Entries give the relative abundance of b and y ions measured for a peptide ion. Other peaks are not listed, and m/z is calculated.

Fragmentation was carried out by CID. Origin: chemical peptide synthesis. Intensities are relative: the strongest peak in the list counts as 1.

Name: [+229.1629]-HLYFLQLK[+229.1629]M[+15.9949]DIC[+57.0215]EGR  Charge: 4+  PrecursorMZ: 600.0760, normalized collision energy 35
[175.119, 0.01] "y1+"
[232.140, 0.04] "y2+"
[240.660, 0.01] "b2++"
[261.110, 0.02] "y4++"
[322.192, 0.12] "b3++"
[361.183, 0.03] "y3+"
[367.229, 0.12] "b1+"
[375.166, 0.02] "y6++"
[395.726, 0.59] "b4++"
[448.684, 0.07] "y7++"
[452.268, 0.33] "b5++"
[456.239, 0.09] "y9+++"
[480.313, 0.22] "b2+"
[498.925, 0.17] "y10+++"
[501.315, 0.65] "b8+++"
[516.297, 0.86] "b6++"
[521.214, 0.33] "y4+"
[536.620, 0.21] "y11+++"
[550.326, 0.21] "b9+++"
[572.839, 0.35] "b7++"
[585.643, 0.29] "y12+++"
[588.669, 0.20] "b10+++"
[626.364, 0.09] "b11+++"
[627.313, 0.94] "y8++"
[634.298, 0.18] "y5+"
[639.997, 0.03] "y13+++"
[643.377, 0.35] "b3+"
[677.692, 0.06] "y14+++"
[679.707, 0.05] "b12+++"
[683.855, 0.87] "y9++"
[722.721, 0.03] "b13+++"
[741.728, 0.05] "b14+++"
[747.884, 1.00] "y10++"
[749.325, 0.53] "y6+"
[751.468, 0.12] "b8++"
[790.445, 0.36] "b4+"
[804.426, 0.35] "y11++"
[824.986, 0.03] "b9++"
[877.960, 0.36] "y12++"
[882.500, 0.08] "b10++"
[896.360, 0.22] "y7+"
[903.529, 0.13] "b5+"
[939.042, 0.03] "b11++"
[959.492, 0.02] "y13++"
[1031.588, 0.04] "b6+"

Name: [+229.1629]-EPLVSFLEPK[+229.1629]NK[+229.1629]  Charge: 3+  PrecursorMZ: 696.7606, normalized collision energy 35
[359.213, 0.26] "b1+"
[376.276, 0.04] "y1+"
[424.292, 0.01] "y3++"
[456.266, 0.03] "b2+"
[472.818, 0.81] "y4++"
[490.319, 0.05] "y2+"
[537.340, 0.11] "y5++"
[569.350, 0.10] "b3+"
[593.882, 0.08] "y6++"
[667.416, 0.08] "y7++"
[668.418, 0.12] "b4+"
[710.932, 0.15] "y8++"
[755.450, 0.08] "b5+"
[760.466, 0.12] "y9++"
[799.982, 0.04] "b10++"
[817.008, 0.03] "y10++"
[847.577, 0.02] "y3+"
[857.003, 0.12] "b11++"
[865.534, 1.00] "y11++"
[902.518, 0.10] "b6+"
[944.629, 0.37] "y4+"
[1015.603, 0.08] "b7+"
[1073.672, 0.08] "y5+"
[1144.645, 0.24] "b8+"
[1186.756, 0.03] "y6+"
[1420.856, 0.02] "y8+"

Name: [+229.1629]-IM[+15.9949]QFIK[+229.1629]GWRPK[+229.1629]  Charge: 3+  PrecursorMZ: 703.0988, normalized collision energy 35
[315.218, 0.10] "y3++"
[343.254, 0.11] "b1+"
[376.276, 0.10] "y1+"
[408.258, 0.01] "y4++"
[436.769, 0.03] "y5++"
[473.328, 0.16] "y2+"
[490.290, 0.04] "b2+"
[615.398, 0.09] "y6++"
[618.348, 0.07] "b3+"
[629.430, 0.07] "y3+"
[646.894, 0.07] "b7++"
[671.940, 1.00] "y7++"
[745.474, 0.04] "y8++"
[765.417, 0.04] "b4+"
[809.503, 0.10] "y9++"
[815.509, 0.02] "y4+"
[817.984, 0.12] "b9++"
[866.510, 0.05] "b10++"
[872.530, 0.08] "y5+"
[878.501, 0.03] "b5+"
[883.021, 0.21] "y10++"
[1229.788, 0.02] "y6+"

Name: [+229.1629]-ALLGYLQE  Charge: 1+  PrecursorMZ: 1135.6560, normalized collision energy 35
[414.291, 0.22] "b2+"
[527.375, 0.35] "b3+"
[584.397, 0.42] "b4+"
[722.372, 0.02] "y6+"
[747.460, 0.98] "b5+"
[835.456, 0.06] "y7+"
[860.544, 1.00] "b6+"
[988.603, 0.97] "b7+"

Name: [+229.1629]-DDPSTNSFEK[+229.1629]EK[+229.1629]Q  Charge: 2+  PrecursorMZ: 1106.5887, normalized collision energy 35
[345.197, 0.05] "b1+"
[460.224, 0.28] "b2+"
[504.334, 0.05] "y2+"
[633.377, 0.03] "y3+"
[734.414, 0.01] "y8++"
[745.357, 0.01] "b5+"
[784.938, 0.02] "y9++"
[790.404, 0.04] "b10++"
[828.454, 0.03] "y10++"
[854.925, 0.03] "b11++"
[859.399, 0.05] "b6+"
[876.980, 1.00] "y11++"
[934.494, 0.30] "y12++"
[946.432, 0.01] "b7+"
[990.635, 0.11] "y4+"
[1033.554, 0.16] "b12++"
[1119.677, 0.01] "y5+"
[1222.542, 0.05] "b9+"
[1266.746, 0.02] "y6+"
[1353.778, 0.04] "y7+"
[1467.821, 0.02] "y8+"
[1568.868, 0.02] "y9+"
[1708.843, 0.03] "b11+"
[1752.953, 0.30] "y11+"
[1867.980, 0.05] "y12+"

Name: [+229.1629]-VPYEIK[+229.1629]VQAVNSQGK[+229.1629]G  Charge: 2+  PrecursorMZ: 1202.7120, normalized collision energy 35
[433.297, 0.01] "y2+"
[490.319, 0.04] "y3+"
[618.377, 0.01] "y4+"
[705.409, 0.03] "y5+"
[718.397, 0.05] "b4+"
[743.955, 0.01] "b9++"
[787.475, 0.02] "y11++"
[819.452, 0.08] "y6+"
[831.481, 0.04] "b5+"
[844.017, 0.05] "y12++"
[894.027, 0.01] "b12++"
[908.538, 0.02] "y13++"
[918.521, 0.07] "y7+"
[958.056, 0.01] "b13++"
[989.558, 0.12] "y8+"
[1038.596, 1.00] "y15++"
[1117.616, 0.11] "y9+"
[1165.196, 0.15] "b15++"
[1216.685, 0.06] "y10+"
[1287.808, 0.07] "b7+"
[1415.866, 0.07] "b8+"
[1486.903, 0.04] "b9+"
[1573.943, 0.08] "y11+"
[1585.972, 0.07] "b10+"
[1687.027, 0.04] "y12+"
[1700.015, 0.02] "b11+"
[1816.069, 0.01] "y13+"
[1915.105, 0.02] "b13+"

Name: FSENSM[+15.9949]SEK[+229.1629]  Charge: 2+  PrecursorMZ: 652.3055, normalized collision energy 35
[235.108, 0.05] "b2+"
[364.150, 0.05] "b3+"
[370.197, 0.03] "y4++"
[376.276, 0.80] "y1+"
[413.713, 0.04] "y5++"
[470.734, 0.13] "y6++"
[478.193, 0.18] "b4+"
[505.318, 0.41] "y2+"
[535.255, 0.25] "y7++"
[565.225, 0.15] "b5+"
[578.771, 0.18] "y8++"
[592.350, 1.00] "y3+"
[712.261, 0.10] "b6+"
[739.386, 0.39] "y4+"
[799.293, 0.05] "b7+"
[826.418, 0.45] "y5+"
[928.335, 0.12] "b8+"
[940.461, 0.29] "y6+"
[1069.503, 0.03] "y7+"